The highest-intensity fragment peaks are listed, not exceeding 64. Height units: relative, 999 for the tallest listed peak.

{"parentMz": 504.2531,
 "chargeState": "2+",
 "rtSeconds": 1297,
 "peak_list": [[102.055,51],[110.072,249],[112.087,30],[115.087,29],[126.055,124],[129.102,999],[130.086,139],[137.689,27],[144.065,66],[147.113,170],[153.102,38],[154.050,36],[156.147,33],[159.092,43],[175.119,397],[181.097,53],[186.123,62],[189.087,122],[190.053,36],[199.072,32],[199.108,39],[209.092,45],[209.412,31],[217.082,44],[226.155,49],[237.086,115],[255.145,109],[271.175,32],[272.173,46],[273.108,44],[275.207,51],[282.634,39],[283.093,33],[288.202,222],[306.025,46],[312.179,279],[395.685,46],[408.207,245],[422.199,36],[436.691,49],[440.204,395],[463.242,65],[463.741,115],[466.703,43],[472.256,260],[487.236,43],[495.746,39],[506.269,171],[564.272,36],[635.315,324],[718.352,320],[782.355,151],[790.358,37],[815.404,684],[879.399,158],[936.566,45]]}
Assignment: KPM(ox)EYAPR [99%]
Modifications: oxidation on M3; Chemical formula: C44H70N12O13S; Monoisotopic mass: 1006.4906 Da; Mass error: +1.0 ppm; Protein's organism: Homo sapiens; Order not fixed by the main ion series: Y5-A6
Marked peaks: 815.404 y7-CH4SO+, 175.119 y1+, 440.204 y7++, 635.315 y5+, 718.352 y6-CH4SO+, 472.256 precursor-CH4SO++, 408.207 y7-CH4SO++, 506.269 y4+, 879.399 y7+, 782.355 y6+, 255.145 y2-NH3+, 102.055 E immonium, 226.155 b2+, 272.173 y2+, 495.746 precursor-NH3++, 112.087 R-NH3 immonium

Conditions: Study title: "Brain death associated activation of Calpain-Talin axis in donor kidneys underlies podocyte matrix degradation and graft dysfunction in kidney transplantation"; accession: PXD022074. Organism: Homo sapiens. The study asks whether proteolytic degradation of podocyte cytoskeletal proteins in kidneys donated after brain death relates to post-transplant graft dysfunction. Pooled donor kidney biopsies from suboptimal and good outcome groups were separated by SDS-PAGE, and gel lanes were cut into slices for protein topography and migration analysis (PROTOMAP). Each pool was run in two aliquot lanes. Biopsies homogenised in RIPA with inhibitors; pools of five per outcome separated by SDS-PAGE, lanes cut into horizontal slices, in-gel reduction, alkylation and trypsin digestion; nano-UHPLC-MS/MS on Q Exactive HF, label-free. Sample conditions: run type: fraction series; material: kidney cortex biopsy, pooled; fraction: gel slice 17. The protease here was trypsin. The instrument used was Q Exactive HF.